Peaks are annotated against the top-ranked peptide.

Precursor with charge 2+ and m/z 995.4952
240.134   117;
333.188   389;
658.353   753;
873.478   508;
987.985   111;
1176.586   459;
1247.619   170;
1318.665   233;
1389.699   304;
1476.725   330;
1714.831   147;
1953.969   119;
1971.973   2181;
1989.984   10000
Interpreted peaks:
  333.188 y3+ +ASR
  658.353 y6+ +PID
  873.478 y8+ +SK
  1176.586 y11+ +STD
  1247.619 y12+ +A
  1318.665 y13+ +A
  1389.699 y14+ +A
  1476.725 y15+ +S
  1714.831 y17-H2O+
  240.134 b2-H2O+
  1989.984 prec+
Best hit: EKQQSAAASTDSKPIDASR (strong, 90%)
Mods: none; Chemical formula: C80H136N26O33; Precursor error: -0.2 ppm; Intensity explained: 85%; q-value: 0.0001; From protein: Aminoacyl tRNA synthase complex-interacting multifunctional protein 1 (Aimp1, P31230); Protein positions: 134-152; Protein's organism: Mus musculus; Residues the ladder does not order: E1-Q4, S9-D11, S12-K13, P14-D16, A17-R19

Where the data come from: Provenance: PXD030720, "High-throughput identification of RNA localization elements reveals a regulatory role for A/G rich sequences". Sample source (organism): Mus musculus. The sample: material: RNA pull-down eluate from differentiated neuronal cell lysate; extract: desthiobiotinylated RNA affinity purification. Protein cleavage by trypsin. The mass spectrometer was Q Exactive HF. Multiply charged fragments may be listed at their singly charged m/z, since the data were charge-deconvoluted.